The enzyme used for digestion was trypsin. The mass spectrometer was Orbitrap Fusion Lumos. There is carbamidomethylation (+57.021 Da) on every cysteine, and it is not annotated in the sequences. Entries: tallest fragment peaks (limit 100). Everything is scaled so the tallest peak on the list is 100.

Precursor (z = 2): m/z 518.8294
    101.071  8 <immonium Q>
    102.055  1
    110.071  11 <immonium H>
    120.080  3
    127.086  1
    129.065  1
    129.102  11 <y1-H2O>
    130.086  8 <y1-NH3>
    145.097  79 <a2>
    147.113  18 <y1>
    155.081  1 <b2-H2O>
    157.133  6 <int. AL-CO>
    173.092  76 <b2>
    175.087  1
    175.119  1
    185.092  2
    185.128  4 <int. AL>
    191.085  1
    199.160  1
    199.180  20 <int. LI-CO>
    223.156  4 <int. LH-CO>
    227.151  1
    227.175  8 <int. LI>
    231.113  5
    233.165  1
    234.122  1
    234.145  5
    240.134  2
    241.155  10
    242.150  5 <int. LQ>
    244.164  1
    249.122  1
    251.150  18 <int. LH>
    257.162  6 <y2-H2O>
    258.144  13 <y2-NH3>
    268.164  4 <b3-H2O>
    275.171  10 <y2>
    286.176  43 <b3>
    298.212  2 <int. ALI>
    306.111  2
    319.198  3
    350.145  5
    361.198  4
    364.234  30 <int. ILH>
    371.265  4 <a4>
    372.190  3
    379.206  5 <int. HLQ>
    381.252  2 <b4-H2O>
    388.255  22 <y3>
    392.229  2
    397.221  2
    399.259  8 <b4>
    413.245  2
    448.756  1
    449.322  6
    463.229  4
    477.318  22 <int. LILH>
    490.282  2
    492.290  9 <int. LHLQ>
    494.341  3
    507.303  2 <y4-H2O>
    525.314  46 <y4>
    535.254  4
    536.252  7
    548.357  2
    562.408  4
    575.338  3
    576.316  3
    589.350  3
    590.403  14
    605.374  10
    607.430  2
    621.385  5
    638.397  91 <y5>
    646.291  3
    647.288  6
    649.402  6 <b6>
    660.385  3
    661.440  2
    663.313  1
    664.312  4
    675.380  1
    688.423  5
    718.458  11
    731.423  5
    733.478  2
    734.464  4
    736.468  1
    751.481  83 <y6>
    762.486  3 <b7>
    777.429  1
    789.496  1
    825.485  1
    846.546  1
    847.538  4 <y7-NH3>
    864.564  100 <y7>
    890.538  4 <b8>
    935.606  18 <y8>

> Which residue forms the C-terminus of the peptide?
K, lysine.

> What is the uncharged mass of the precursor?
Neutral mass = 2 × (m/z − 1.00728) = 1035.644 Da.

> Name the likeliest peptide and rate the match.
TALILHLQK, 99%

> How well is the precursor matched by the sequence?
A theoretical m/z of 518.8293 puts the error at +0.2 ppm.

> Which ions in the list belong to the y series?
y1, y2, y3, y4, y5, y6, y7 and y8.